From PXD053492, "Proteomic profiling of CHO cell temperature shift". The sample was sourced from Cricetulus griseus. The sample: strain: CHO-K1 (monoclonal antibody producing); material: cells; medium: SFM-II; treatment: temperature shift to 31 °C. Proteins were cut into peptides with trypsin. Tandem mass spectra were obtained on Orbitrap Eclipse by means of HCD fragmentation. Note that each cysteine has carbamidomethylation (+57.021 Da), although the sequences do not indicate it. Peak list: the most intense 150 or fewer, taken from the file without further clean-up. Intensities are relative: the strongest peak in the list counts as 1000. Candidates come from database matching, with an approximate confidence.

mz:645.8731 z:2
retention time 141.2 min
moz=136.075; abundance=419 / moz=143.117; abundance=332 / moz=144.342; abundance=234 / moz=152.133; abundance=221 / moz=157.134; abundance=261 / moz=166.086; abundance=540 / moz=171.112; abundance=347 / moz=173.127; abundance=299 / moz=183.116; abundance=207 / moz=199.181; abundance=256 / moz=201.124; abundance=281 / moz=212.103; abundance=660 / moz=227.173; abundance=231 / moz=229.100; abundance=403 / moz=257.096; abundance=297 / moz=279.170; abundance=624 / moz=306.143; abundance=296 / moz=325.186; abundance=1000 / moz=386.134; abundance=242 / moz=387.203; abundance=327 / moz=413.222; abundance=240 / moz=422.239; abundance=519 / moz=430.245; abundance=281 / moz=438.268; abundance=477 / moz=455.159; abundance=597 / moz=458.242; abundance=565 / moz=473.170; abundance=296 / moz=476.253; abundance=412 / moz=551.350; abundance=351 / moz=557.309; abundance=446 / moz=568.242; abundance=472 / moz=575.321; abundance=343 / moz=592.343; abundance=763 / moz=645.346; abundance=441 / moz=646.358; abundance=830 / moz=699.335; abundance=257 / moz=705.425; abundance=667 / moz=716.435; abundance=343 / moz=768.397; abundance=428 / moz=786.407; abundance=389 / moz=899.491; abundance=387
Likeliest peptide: FGTVAVPNILLF 99%
Mods: none; Theoretical neutral mass: 1289.7384 Da; Error: -5.2 ppm; Intensity explained: 41%; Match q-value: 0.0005; Neutral mass: 1289.732 Da; Peptide ends: one end was not made by the enzyme; Order not shown by the fragments: F1-T3, V4-A5, P7-N8
Peaks accounted for: 166.086 [y_1]; 279.170 [y_2]; 716.435 [y_6]; 306.143 [b_3]; 476.253 [b_5]; 575.321 [b_6]; 786.407 [b_8]; 899.491 [b_9]; 387.203 [b_4-H2O]; 458.242 [b_5-H2O]; 557.309 [b_6-H2O]; 768.397 [b_8-H2O]; 325.186 [int PNI]; 438.268 [int PNIL]; 551.350 [int PNILL]